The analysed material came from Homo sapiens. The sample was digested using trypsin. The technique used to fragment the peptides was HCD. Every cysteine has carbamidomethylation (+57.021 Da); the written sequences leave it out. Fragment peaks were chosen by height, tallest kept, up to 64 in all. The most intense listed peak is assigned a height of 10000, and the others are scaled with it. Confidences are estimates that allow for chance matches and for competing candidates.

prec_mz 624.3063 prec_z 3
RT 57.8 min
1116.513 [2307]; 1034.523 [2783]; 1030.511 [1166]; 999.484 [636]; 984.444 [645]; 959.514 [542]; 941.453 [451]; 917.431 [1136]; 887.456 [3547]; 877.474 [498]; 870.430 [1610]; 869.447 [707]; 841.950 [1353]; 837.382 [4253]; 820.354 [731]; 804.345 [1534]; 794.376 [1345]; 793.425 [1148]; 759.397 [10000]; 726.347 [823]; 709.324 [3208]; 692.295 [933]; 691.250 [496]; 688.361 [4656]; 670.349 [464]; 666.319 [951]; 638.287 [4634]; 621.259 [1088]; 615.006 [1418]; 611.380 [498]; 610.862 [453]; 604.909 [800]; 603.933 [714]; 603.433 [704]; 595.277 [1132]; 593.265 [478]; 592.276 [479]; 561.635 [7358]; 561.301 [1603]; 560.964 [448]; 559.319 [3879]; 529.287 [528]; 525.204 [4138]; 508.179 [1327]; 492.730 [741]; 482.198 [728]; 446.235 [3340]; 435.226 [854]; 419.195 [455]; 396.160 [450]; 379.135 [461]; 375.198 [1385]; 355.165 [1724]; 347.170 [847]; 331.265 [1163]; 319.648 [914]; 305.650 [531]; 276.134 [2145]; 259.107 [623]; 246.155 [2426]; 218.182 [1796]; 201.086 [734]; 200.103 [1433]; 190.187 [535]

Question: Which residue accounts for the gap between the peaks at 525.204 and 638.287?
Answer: The difference is 113.083, which corresponds to leucine or isoleucine (L/I), residue mass 113.084.

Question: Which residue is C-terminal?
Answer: Residue: arginine (R).

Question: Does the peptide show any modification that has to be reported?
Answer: The answer is yes: carbamylation on the N-terminus.

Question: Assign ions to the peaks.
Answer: 246.16 (y2); 375.20 (y3); 446.24 (y4); 559.32 (y5); 688.36 (y6); 759.40 (y7); 887.46 (y8); 1034.52 (y9); 396.16 (b3); 525.20 (b4); 638.29 (b5); 319.65 (b5++); 709.32 (b6); 355.17 (b6++); 837.38 (b7); 419.20 (b7++); 984.44 (b8); 492.73 (b8++); 592.28 (b10++); 670.35 (y6-H2O); 869.45 (y8-H2O); 870.43 (y8-NH3); 435.23 (y8-H2O++); 379.14 (b3-NH3); 508.18 (b4-NH3); 621.26 (b5-NH3); 692.30 (b6-NH3); 820.35 (b7-NH3); 200.10 (int. AQ); 201.09 (int. AE); 276.13 (int. QF); 347.17 (int. AQF)

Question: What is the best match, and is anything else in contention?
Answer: (+43.01)-HSQEIAQFQAELAEAR
Reliability: near certain, 99%
Not ruled out: n/a

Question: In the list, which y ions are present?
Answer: y2, y3, y4, y5, y6, y7, y8 and y9.

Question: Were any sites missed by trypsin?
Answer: The peptide contains none.